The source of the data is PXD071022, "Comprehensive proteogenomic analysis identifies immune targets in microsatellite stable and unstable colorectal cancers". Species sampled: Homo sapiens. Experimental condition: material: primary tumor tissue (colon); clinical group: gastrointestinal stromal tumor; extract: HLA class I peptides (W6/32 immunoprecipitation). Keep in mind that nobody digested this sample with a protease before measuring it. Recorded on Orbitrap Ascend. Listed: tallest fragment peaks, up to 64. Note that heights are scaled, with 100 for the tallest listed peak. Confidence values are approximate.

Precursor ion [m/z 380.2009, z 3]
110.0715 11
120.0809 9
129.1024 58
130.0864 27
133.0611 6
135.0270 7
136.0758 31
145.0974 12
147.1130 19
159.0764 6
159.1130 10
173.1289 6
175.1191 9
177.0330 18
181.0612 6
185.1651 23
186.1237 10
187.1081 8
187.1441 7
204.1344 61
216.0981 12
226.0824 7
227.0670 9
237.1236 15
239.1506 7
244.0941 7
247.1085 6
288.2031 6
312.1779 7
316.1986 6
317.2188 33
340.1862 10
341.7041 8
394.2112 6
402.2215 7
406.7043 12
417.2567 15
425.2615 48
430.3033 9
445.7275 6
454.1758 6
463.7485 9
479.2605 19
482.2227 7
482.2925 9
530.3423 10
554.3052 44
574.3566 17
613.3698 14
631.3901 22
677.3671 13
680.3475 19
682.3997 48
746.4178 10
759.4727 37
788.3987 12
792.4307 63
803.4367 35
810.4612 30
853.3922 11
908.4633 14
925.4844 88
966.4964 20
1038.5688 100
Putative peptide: ATYGDTINRK
Certainty: confident, 99%
Modifications: none; Formula: C48H79N15O17; Error: +2.7 ppm; Backbone bonds with an ion: 7 of 9; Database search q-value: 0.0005; Protein match: Sorting nexin-13 (SNX13, Q9Y5W8); Protein positions: 818-827; Species: Homo sapiens; Observed mass: 1137.581 Da
Explained peaks:
129.1024: y1-18
803.4367: y7
136.0758: imm Y
130.0864: y1-17
631.3901: y5
966.4964: y8
147.1130: y1
417.2567: y3
145.0974: a2
746.4178: y6
530.3423: y4
402.2215: y7(2+)
316.1986: y5(2+)
Further peaks fit a co-eluting peptide: VLDQKEHRL, charge 3, m/z 379.88; its peaks: y2 288.2031, y3 425.2615, y4 554.3052, y5 682.3997, y6 810.4612, y7 925.4844, y8 1038.5688